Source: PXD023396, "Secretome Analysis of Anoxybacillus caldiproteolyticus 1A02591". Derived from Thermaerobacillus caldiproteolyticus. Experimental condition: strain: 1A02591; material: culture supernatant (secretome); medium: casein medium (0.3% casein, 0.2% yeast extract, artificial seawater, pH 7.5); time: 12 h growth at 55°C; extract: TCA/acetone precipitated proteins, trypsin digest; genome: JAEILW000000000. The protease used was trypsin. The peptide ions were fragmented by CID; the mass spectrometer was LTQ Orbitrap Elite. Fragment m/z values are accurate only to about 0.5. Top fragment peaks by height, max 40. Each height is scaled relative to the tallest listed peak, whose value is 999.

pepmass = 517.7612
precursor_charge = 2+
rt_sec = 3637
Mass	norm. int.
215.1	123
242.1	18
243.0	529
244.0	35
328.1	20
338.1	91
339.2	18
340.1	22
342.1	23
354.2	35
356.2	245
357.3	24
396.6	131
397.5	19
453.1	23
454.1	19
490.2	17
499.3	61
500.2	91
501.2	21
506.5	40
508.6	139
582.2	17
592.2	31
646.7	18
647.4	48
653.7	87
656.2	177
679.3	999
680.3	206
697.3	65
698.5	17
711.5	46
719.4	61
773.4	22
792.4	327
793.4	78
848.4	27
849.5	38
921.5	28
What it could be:
* IEIPEDYR (prob. 99%)
Calculated mass: 1033.5080 Da | Precursor error: -0.2 ppm | Matched intensity: 75% | Backbone bonds with an ion: 4 of 7 | Protein match: Elongation factor G (fusA, A0A7V9ZAA2) | Position in protein: 197-204 | Residues the ladder does not order: P4-D6, Y7-R8
Fragment annotation: 679.3 is y5; 243.0 is b2; 792.4 is y6; 356.2 is b3; 680.3 is y5 isotope; 508.6 is precursor-H2O++; 396.6 is y6++; 215.1 is a2; 338.1 is y2; 793.4 is y6 isotope; 697.3 is b6; 921.5 is y7; 357.3 is b3 isotope; 340.1 is y5++; 698.5 is b6 isotope